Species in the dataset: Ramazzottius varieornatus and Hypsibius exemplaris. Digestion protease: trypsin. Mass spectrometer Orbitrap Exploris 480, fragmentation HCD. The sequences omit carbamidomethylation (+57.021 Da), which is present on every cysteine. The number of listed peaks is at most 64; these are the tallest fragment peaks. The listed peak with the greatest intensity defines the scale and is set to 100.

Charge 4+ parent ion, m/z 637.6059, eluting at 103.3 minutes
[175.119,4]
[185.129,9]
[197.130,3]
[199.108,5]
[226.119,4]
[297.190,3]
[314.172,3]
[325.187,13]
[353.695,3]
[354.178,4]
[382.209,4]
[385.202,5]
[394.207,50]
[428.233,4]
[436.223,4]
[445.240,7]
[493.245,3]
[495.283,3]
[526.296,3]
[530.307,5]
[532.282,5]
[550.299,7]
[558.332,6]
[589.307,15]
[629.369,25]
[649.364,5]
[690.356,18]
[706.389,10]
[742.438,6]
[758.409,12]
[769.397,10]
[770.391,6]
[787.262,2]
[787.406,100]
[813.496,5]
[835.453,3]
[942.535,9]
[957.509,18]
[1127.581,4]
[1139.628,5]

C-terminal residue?
Arginine, i.e. R.

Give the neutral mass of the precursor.
First m/z − 1.00728, then × 4: 2546.394 Da.

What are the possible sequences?
IAPTFVLAEPVQGPAVGIPTGTQQR, 0.99

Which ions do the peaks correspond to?
y(1) (175.12), b(2) (185.13), int(PV) (197.13), int(PT) (199.11), int(GPA) (226.12), int(LAE) (314.17), int(PVQ) (325.19), int(QGPA) (354.18), int(PVQG) (382.21), y(7)-H2O 2+ (385.20), y(7) 2+ (394.21), b(5) (530.31), y(4) (532.28), int(PVQGPA) (550.30), int(PTFVL) (558.33), y(5) (589.31), b(6) (629.37), y(6) (690.36), y(7)-H2O (769.40), y(7)-NH3 (770.39), y(7) (787.41), b(8) (813.50), b(9) (942.54), y(9) (957.51)

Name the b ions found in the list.
b2, b5, b6, b8 and b9.

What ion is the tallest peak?
At m/z 787.406 the ion is y(7), which denotes the last 7 residues (PTGTQQR), charge 1+.